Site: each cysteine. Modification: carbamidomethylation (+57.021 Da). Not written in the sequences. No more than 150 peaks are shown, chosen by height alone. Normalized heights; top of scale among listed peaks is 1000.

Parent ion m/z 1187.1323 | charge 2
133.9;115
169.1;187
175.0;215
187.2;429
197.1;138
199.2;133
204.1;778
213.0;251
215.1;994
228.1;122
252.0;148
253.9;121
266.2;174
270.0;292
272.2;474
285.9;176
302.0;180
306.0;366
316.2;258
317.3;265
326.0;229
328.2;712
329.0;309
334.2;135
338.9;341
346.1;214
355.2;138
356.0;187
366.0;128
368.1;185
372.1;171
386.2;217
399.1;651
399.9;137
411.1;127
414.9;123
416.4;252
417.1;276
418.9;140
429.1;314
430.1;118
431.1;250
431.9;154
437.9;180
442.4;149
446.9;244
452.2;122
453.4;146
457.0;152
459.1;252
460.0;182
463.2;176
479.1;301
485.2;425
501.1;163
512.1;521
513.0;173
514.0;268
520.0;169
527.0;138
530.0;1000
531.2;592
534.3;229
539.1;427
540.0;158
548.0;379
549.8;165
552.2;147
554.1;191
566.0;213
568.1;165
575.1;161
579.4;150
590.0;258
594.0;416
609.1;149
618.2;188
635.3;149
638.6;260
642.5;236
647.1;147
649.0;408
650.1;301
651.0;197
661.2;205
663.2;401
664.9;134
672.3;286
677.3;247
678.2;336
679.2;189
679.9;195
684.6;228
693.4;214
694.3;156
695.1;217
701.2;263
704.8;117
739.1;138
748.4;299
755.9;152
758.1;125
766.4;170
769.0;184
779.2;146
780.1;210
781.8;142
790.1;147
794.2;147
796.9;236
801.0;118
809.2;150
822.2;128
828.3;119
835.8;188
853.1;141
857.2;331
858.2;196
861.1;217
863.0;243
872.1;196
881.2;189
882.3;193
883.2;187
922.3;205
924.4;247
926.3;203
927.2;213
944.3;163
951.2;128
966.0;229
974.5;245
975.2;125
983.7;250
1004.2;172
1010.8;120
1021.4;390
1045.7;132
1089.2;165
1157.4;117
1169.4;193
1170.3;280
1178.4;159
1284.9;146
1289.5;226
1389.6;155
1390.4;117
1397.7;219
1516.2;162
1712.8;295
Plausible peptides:
1. TLIMAMPVSFLQDFSYVLLGK (98%)
Modified residues: none
Calculated mass: 2372.2524 Da
Bonds covered: 8 of 20
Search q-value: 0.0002
Species: Drosophila melanogaster
Order taken from the database: T1-L2, A5-M6, P7-S9, F10-L11, Q12-L18, G20-K21
Interpreted peaks: 204.1 (y2) | 317.3 (y3) | 1169.4 (y10) | 1712.8 (y15) | 215.1 (b2) | 328.2 (b3) | 459.1 (b4) | 661.2 (b6) | 944.3 (b9) | 197.1 (b2-18) | 187.2 (a2) | 857.2 (y15(2+) or b8)

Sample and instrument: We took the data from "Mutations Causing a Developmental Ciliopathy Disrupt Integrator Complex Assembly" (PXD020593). Species in the dataset: Drosophila melanogaster and Homo sapiens. Sample conditions: strain: S2. The proteins had been digested by trypsin. Analysis was carried out on Orbitrap Fusion. Expect fragment mass errors of up to 0.5 m/z.